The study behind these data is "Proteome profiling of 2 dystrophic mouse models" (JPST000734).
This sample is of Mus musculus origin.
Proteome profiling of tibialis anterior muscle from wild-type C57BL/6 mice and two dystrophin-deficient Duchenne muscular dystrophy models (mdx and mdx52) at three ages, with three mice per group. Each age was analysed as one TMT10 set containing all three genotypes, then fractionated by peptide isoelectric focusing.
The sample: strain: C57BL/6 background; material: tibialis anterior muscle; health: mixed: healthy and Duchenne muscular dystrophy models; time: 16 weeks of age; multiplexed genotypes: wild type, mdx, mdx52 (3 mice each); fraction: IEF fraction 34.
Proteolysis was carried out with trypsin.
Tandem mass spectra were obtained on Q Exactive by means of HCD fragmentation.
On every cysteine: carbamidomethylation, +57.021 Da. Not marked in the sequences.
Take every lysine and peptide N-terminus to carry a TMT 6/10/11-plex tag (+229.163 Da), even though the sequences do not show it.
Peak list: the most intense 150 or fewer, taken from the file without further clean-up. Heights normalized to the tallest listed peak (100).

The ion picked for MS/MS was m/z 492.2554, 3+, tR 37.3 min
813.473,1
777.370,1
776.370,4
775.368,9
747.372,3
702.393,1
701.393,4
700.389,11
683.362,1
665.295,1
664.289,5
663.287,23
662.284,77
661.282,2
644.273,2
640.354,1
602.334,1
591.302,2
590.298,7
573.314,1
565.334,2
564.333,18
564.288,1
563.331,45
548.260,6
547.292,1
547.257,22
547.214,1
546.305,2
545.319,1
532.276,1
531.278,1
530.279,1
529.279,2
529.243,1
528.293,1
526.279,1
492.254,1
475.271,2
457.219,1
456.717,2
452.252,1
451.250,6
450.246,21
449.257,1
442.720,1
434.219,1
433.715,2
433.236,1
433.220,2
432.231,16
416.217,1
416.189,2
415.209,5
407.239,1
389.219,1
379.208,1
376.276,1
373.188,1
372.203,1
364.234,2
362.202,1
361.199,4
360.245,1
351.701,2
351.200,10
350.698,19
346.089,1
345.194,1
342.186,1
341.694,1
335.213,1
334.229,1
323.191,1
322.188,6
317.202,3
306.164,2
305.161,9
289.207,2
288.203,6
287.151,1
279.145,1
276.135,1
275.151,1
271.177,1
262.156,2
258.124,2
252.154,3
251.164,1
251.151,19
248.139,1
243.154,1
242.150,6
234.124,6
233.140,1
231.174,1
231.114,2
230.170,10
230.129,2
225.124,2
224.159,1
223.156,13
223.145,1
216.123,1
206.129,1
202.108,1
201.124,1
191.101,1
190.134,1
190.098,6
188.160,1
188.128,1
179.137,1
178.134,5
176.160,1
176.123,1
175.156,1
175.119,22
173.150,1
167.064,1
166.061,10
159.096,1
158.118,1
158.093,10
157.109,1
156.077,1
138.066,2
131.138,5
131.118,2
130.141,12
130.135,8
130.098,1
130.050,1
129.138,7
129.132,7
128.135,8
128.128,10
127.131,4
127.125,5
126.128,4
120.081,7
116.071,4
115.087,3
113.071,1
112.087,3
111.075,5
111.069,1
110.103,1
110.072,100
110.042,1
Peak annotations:
  175.119 y(1) +R
  322.188 y(2) +F
  450.246 y(3) +Q
  563.331 y(4) +L
  700.389 y(5) +H
  350.698 y(5)^2
  813.473 y(6) +I
  407.239 y(6)^2
  317.202 b(1) +S
  432.231 b(2) +D
  547.257 b(3) +D
  662.284 b(4) +D
  775.368 b(5) +I
  456.717 b(6)^2 +H
  157.109 y(1)-H2O
  158.093 y(1)-NH3
  305.161 y(2)-NH3
  433.220 y(3)-NH3
  545.319 y(4)-H2O
  546.305 y(4)-NH3
  683.362 y(5)-NH3
  342.186 y(5)-NH3^2
  529.243 b(3)-H2O
  644.273 b(4)-H2O
  747.372 a(5)
  492.254 precursor^3
  223.156 internal-IH-CO
  242.150 internal-LQ
  248.139 internal-QF-CO
  251.151 internal-IH
  276.135 internal-QF
  346.089 internal-DDD
  364.234 internal-IHL
  379.208 internal-HLQ
  389.219 internal-LQF
  526.279 internal-HLQF
  110.072 imm. H
  112.087 imm. R-NH3
  120.081 imm. F
  230.170 cleaved tag
  126.128 tag reporter
  127.125 tag reporter
  127.131 tag reporter
  128.128 tag reporter
  128.135 tag reporter
  129.132 tag reporter
  129.138 tag reporter
  130.135 tag reporter
  130.141 tag reporter
  131.138 tag reporter
  111.075 imm. H+i
  159.096 y(1)-NH3+i
  176.123 y(1)+i
  224.159 internal-IH-CO+i
  231.174 cleaved tag+i
  243.154 internal-LQ+i
  252.154 internal-IH+i
  306.164 y(2)-NH3+i
  323.191 y(2)+i
  351.200 y(5)^2+i
  351.701 y(5)^2+2i
  433.236 b(2)+i
  434.219 y(3)-NH3+i
  451.250 y(3)+i
  452.252 y(3)+2i
  457.219 b(6)^2+i
  548.260 b(3)+i
  564.333 y(4)+i
  565.334 y(4)+2i
  663.287 b(4)+i
  664.289 b(4)+2i
  665.295 b(4)+3i
  701.393 y(5)+i
  702.393 y(5)+2i
  776.370 b(5)+i
  777.370 b(5)+2i
Assignment: SDDDIHLQFR
How sure: very strong
PTMs: only the fixed ones; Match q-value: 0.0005; From protein: Protein N-terminal glutamine amidohydrolase (Ntaq1, Q80WB5); Residues: 120-129; Taxon: Mus musculus; Precursor neutral mass: 1473.744 Da